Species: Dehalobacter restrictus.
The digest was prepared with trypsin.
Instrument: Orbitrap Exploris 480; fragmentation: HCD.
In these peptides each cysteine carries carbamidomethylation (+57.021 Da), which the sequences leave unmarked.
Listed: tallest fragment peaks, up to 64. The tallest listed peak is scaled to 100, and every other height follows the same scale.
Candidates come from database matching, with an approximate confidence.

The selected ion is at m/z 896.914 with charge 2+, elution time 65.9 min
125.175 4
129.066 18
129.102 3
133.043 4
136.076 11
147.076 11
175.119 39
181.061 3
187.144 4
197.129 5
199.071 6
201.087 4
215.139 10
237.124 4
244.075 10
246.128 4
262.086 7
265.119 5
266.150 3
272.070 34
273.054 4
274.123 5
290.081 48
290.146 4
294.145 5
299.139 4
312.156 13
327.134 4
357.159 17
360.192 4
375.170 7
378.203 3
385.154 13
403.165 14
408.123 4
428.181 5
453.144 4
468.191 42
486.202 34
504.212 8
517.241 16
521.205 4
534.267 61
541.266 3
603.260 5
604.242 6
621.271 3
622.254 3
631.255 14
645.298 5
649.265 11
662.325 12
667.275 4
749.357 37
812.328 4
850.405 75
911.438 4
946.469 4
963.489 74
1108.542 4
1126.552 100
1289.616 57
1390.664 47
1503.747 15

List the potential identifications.
ECLTYYLTSQPFDR (confident)

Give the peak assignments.
imm C(cam) = 133.04 | imm Y = 136.08 | y1 = 175.12 | LT-CO internal = 187.14 | LT-H2O internal = 197.13 | LT internal = 215.14 | TY-CO internal = 237.12 | CL-CO internal = 246.13 | a2 = 262.09 | TY internal = 265.12 | b2-H2O = 272.07 | CL internal = 274.12 | b2 = 290.08 | y2 = 290.15 | YY-CO internal = 299.14 | YY internal = 327.13 | LTY-H2O internal = 360.19 | a3 = 375.17 | LTY internal = 378.20 | b3-H2O = 385.15 | b3 = 403.17 | TYY internal = 428.18 | b4-H2O = 486.20 | b4 = 504.21 | y4-NH3 = 517.24 | y4 = 534.27 | LTYY internal = 541.27 | y5-NH3 = 645.30 | b5-H2O = 649.27 | y5 = 662.33 | b5 = 667.28 | y6 = 749.36 | b6-H2O = 812.33 | y7 = 850.41 | y8-NH3 = 946.47 | y8 = 963.49 | y9-H2O = 1108.54 | y9 = 1126.55 | y10 = 1289.62 | y11 = 1390.66 | y12 = 1503.75

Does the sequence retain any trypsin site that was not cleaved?
No.

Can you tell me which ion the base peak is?
What appears at m/z 1126.552 is y9, namely the last 9 residues (YLTSQPFDR), charge 1+.